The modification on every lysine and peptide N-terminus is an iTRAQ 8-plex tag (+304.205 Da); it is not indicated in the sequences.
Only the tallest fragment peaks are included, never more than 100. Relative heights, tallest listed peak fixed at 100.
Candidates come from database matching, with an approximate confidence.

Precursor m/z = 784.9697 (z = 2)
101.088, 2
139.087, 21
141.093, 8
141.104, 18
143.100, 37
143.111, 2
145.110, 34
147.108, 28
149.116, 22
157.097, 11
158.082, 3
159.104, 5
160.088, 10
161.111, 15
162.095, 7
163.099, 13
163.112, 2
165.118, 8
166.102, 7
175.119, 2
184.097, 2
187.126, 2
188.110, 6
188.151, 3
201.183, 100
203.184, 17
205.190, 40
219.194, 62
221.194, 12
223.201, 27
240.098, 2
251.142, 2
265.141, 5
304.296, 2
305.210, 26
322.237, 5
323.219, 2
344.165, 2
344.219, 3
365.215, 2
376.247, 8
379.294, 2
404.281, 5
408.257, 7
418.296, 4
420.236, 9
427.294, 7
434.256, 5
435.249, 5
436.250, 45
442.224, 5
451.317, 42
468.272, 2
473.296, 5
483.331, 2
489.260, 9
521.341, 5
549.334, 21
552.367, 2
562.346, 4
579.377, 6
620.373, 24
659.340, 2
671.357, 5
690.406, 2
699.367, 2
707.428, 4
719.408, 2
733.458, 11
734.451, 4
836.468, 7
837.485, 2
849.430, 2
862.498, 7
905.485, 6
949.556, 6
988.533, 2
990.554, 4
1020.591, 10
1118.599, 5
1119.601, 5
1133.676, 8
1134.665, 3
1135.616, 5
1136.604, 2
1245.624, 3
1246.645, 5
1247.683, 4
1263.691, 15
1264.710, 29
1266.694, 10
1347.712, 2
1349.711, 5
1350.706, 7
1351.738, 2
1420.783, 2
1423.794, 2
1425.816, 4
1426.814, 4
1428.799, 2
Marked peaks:
m/z 451.317: y1
m/z 579.377: y2
m/z 707.428: y3
m/z 836.468: y4
m/z 949.556: y5
m/z 1020.591: y6
m/z 1133.676: y7
m/z 436.250: b1
m/z 549.334: b2
m/z 620.373: b3
m/z 733.458: b4
m/z 862.498: b5
m/z 990.554: b6
m/z 1118.599: b7
m/z 562.346: y2-NH3
m/z 690.406: y3-NH3
m/z 408.257: a1
m/z 521.341: a2
m/z 442.224: int AIEQ
m/z 305.210: whole tag
m/z 1119.601: b7 iso1
Plausible peptides:
- MIAIEQQK [0.99]
Monoisotopic mass: 1567.9217 Da | Precursor mass error: +2.0 ppm | Matched intensity: 26% | Cleavages seen: 7 of 7 | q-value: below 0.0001 | From protein: Uncharacterized protein (A0A3Q1EZ47) | Position in protein: 21-28 | Protein's organism: Acanthochromis polyacanthus | Measured neutral mass: 1567.925 Da | Order taken from the database: none

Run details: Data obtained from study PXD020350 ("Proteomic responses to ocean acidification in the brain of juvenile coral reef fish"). Species: Acanthochromis polyacanthus. Experimental condition: material: whole brain; time: juvenile, 5 weeks old; extract: protein, tryptic peptides, SCX fractionated; mixed channels: control and elevated CO2 (short-term, long-term, inter-generational) for sensitive and tolerant parental phenotypes. Enzyme: trypsin. Acquired on Q Exactive HF.